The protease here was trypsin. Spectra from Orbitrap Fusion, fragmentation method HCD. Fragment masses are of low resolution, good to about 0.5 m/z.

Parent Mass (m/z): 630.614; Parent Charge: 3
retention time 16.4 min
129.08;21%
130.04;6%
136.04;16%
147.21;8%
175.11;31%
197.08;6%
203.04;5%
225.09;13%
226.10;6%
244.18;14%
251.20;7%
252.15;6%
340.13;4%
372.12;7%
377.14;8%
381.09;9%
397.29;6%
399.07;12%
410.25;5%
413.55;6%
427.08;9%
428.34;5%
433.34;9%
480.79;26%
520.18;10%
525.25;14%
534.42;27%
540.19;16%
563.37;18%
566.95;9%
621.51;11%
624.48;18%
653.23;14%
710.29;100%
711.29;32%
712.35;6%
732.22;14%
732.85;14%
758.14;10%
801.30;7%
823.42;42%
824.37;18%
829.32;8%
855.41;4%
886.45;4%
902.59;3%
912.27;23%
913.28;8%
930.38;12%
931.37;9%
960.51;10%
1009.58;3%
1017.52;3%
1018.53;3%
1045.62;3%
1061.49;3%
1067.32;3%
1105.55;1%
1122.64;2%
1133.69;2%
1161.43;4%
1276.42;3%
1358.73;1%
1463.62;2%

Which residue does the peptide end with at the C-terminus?
Arginine [R].

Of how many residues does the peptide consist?
Residues: 17.

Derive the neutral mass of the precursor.
Evaluating 3 × (m/z − 1.00728) gives 1888.820 Da.

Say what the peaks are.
{"175.11": "y(1) +R", "377.14": "y(3) +SD", "540.19": "y(4) +Y", "653.23": "y(5) +L", "710.29": "y(6) +G", "823.42": "y(7) +L", "960.51": "y(8) +H", "480.79": "y(8)++", "1061.49": "y(9) +T", "566.95": "y(10)++ +A", "624.48": "y(11)++ +D", "1463.62": "y(13) +SE", "732.22": "y(13)++", "563.37": "y(15)+++ +SH", "203.04": "b(2) +SD", "427.08": "b(4) +SH", "758.14": "b(7) +SED", "829.32": "b(8) +A", "930.38": "b(9) +T", "1067.32": "b(10) +H", "912.27": "b(9)-H2O", "525.25": "b(10)-H2O++", "399.07": "a(4)", "136.04": "Y immonium", "711.29": "y(6) isotope", "824.37": "y(7) isotope", "913.28": "b(9)-H2O isotope", "931.37": "b(9) isotope"}

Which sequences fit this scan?
SDSHSEDATHLGLYSDR
Confidence: near certain

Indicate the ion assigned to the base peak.
The identity of the m/z 710.29 peak is y(6): the last 6 residues (GLYSDR), charge 1+.